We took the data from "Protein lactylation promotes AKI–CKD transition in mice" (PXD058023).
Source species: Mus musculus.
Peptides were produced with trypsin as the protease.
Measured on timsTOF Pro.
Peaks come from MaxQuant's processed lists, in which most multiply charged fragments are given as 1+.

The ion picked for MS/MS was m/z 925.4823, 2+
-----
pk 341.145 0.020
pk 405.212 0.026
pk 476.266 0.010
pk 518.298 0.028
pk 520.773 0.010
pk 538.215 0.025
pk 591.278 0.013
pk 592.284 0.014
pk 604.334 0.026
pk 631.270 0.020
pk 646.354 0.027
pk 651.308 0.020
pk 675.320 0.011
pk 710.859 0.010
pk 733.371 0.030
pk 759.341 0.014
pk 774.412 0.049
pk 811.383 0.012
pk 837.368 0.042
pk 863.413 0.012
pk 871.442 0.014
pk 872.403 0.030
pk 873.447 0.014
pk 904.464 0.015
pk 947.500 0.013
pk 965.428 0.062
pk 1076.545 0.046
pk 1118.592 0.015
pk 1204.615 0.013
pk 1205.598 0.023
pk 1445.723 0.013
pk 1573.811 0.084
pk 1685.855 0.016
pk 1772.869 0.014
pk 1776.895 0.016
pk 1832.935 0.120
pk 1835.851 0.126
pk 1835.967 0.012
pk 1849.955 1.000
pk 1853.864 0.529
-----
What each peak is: b3 (405.212), y4 (476.266), b4 (518.298), y5 (604.334), b5 (646.354), y6 (733.371), b6 (774.412), y7 (947.500), y8 (1076.545), y9 (1204.615), y11 (1445.723), y12 (1573.811), b13-H2O (1685.855), parent (1849.955)
ID: YLQLQQEK[hydroxyisobutyryl]EQELSK - 40%